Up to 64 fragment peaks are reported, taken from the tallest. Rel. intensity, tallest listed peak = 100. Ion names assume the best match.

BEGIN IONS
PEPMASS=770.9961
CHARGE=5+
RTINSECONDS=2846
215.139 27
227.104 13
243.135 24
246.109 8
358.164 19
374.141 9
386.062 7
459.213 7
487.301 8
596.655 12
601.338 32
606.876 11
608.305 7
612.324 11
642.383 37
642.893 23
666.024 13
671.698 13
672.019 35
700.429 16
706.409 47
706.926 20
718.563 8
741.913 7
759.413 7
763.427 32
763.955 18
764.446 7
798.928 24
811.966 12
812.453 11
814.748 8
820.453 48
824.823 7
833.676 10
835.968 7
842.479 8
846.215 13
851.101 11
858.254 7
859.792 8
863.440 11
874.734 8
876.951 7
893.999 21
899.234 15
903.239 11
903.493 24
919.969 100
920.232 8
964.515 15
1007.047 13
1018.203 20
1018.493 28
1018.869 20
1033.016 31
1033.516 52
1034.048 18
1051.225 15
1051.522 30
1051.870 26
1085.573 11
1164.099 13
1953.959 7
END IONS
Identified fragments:
215.139,a2
243.135,b2
358.164,b3
374.141,PEM(ox) internal
487.301,y4
601.338,y5
642.383,y12^2
706.409,y13^2
763.427,y14^2
812.453,b7
820.453,y15^2
919.969,b15^2
1033.016,b17^2
1033.516,b17^2 M+1
1051.522,y27^3
Peptide call: LEDLEVIQHRFESLEPEM(ox)NNQASRVAVVNQIAR, 90%
PTMs: oxidation on M18 | Cleavages seen: 12 of 32 | Taxon: Homo sapiens | Order taken from the database: L1-E2, L4-V6, Q8-E15, P16-E17, A22-V28, Q30-R33

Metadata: Organism(s): Homo sapiens. Peptides were produced with trypsin as the protease. How were the ions fragmented? By HCD.